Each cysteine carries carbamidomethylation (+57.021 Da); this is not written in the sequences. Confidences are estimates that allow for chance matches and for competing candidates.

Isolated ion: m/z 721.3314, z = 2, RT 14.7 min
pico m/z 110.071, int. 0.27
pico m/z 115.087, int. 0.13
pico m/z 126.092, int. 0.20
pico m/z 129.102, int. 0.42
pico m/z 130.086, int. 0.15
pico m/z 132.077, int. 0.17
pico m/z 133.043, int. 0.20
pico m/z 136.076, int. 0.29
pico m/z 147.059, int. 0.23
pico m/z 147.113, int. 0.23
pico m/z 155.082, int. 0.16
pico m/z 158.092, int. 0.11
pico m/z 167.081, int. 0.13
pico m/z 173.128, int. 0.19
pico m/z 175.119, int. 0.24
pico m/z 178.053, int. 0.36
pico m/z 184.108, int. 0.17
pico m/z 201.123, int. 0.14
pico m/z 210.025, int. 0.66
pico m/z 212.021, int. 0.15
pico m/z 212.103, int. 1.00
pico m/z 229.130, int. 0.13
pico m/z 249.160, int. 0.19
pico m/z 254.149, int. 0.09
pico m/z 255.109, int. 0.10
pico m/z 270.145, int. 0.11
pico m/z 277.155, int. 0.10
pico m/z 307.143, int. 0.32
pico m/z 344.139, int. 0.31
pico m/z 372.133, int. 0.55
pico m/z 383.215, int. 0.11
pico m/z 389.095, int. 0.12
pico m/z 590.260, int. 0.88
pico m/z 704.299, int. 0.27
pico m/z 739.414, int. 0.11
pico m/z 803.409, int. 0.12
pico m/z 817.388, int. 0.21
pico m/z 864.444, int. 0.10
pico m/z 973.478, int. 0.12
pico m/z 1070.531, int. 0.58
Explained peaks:
y1 +K: 147.113
y2 +C: 307.143
y5 +PGE: 590.260
y6 +N: 704.299
y7 +I: 817.388
y9 +GV: 973.478
y10 +P: 1070.531
b2 +PN: 212.103
b3 +C: 372.133
y1-H2O: 129.102
y1-NH3: 130.086
a2: 184.108
a3: 344.139
int. PG: 155.082
int. PGV: 254.149
imm(C(cam)): 133.043
Sequences that fit: {"PNCPGVINPGECK": 0.99}
PTMs: only the fixed ones
Calculated monoisotopic mass: 1440.6490 Da
Precursor error: -0.5 ppm
Backbone bonds with an ion: 8 of 12
Protein: Succinate--CoA ligase [ADP/GDP-forming] subunit alpha, mitochondrial (SUCLG1, P53597)
Residues: 170-182
Organism: Homo sapiens
Precursor neutral mass: 1440.648 Da
Residues whose order the peaks leave open: P1-N2, G5-V6, P9-E11

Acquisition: The biological material was derived from Homo sapiens. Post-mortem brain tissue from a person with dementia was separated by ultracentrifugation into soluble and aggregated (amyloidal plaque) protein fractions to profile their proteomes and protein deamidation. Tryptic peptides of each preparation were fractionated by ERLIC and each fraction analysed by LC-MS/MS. Conditions of this sample: run type: fraction series; material: post-mortem brain tissue; clinical group: dementia; fraction: ERLIC fraction 05. The experiment used HCD for fragmentation.